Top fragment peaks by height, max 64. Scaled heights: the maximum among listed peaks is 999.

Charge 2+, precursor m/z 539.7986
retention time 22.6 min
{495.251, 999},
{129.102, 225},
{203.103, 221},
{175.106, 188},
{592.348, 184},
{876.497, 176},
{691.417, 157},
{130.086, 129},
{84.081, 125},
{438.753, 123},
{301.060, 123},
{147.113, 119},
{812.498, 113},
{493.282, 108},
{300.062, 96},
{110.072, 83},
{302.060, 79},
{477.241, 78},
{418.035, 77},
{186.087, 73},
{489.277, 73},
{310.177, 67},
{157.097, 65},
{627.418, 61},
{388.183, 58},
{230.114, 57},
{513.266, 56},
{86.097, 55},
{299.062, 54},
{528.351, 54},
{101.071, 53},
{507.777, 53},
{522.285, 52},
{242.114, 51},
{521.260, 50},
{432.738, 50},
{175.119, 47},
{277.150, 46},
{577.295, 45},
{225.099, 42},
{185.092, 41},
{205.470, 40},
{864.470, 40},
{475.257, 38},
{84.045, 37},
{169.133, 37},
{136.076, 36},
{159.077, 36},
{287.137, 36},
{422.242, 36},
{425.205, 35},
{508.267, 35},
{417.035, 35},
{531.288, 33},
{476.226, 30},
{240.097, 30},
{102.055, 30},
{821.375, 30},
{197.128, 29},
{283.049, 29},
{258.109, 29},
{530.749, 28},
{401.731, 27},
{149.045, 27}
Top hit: TTGQVVAM(+15.99)KK (99%)
PTMs: oxidation on M8 | Theoretical neutral mass: 1077.5852 Da | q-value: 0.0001 | Residues the ladder does not order: G3-Q4, M8-K9
Peaks accounted for: Q-NH3 immonium at 84.05; K-NH3 immonium at 84.08; Q immonium at 101.07; y_1-H2O+ at 129.10; y_1-NH3+ at 130.09; y_1+ at 147.11; a_2+ at 175.11; b_2-H2O+ at 185.09; b_2+ at 203.10; b_3-H2O+ at 242.11; int TGQ at 287.14; b_4+ at 388.18; y_7-NH3++ at 401.73; y_3+ at 422.24; y_8++ at 438.75; y_9++ at 489.28; y_4+ at 493.28; y_5-CH4SO+ at 528.35; precursor-NH3++ at 531.29; y_5+ at 592.35; y_6-CH4SO+ at 627.42; y_6+ at 691.42; y_8-CH4SO+ at 812.50; y_8+ at 876.50

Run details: In terms of species, the sample is from Homo sapiens. Digestion enzyme: trypsin. Mass spectrometer Q Exactive HF, fragmentation HCD.